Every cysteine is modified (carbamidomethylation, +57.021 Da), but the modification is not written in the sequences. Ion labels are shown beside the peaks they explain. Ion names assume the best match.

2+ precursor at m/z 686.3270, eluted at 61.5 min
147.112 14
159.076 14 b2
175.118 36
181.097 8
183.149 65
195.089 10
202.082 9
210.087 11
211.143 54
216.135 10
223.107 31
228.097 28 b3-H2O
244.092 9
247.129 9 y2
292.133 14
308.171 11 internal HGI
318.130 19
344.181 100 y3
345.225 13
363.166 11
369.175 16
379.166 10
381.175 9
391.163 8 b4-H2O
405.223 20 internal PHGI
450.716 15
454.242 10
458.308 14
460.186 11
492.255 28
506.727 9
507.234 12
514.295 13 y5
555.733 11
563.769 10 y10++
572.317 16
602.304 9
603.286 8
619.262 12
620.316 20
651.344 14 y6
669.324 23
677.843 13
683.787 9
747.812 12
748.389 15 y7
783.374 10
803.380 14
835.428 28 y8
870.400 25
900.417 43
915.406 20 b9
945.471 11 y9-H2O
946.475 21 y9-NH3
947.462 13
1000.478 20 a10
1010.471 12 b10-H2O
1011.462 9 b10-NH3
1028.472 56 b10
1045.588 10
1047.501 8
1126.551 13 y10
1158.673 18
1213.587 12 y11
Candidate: GTSYQSPHGIPID [almost certain]
Modifications: none; Theoretical neutral mass: 1370.6466 Da; Error: -5.2 ppm; Share of listed intensity explained: 38%; Bond coverage: 9 of 12; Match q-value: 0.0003; Neutral mass: 1370.639 Da; Termini: one end was not made by the enzyme; Order not fixed by the main ion series: G1-T2, Y4-Q5, I12-D13

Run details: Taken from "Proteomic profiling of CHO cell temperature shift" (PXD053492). Sample origin: Cricetulus griseus. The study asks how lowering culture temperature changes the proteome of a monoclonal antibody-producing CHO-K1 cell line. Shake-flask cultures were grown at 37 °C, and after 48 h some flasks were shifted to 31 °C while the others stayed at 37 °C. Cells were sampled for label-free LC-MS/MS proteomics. Recorded for this sample: strain: CHO-K1 (monoclonal antibody producing); material: cells; medium: SFM-II; treatment: temperature shift to 31 °C. The proteins had been digested by trypsin. The instrument was Orbitrap Eclipse, and the fragmentation method was HCD.